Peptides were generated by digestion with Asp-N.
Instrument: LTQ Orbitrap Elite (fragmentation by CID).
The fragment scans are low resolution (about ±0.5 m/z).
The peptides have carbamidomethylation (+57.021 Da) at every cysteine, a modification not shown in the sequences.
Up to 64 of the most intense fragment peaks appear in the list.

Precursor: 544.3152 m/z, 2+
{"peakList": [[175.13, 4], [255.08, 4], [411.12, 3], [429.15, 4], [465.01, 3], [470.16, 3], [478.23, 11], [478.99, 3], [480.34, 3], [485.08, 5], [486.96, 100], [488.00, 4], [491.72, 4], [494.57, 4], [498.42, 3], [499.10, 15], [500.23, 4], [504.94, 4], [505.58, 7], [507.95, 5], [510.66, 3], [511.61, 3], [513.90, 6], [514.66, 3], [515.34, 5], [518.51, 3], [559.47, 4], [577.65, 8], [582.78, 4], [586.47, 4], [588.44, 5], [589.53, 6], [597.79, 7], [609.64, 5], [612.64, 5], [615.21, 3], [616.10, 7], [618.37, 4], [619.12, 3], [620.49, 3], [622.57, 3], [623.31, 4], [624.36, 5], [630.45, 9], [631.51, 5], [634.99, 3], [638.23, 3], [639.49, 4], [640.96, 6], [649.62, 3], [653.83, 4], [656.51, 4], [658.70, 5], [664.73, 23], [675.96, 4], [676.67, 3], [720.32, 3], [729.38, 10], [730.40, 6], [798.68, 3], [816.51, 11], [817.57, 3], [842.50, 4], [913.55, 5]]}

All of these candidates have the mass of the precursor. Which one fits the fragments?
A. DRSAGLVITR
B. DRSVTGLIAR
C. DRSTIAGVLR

(B)
The number of matched b and y ions is 7 for A, 9 for B and 6 for C.

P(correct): 0.99
Fragment ions:
- y1 +R, 175.13
- y6, 630.45
- y8 +SV, 816.51
- y9²⁺ +R, 486.96
- b8, 842.50
- b9 +A, 913.55
- b2-NH3, 255.08
- y9-H2O²⁺ or y9-NH3²⁺, 478.23
- b7 or y7, 729.38
- y8+i, 817.57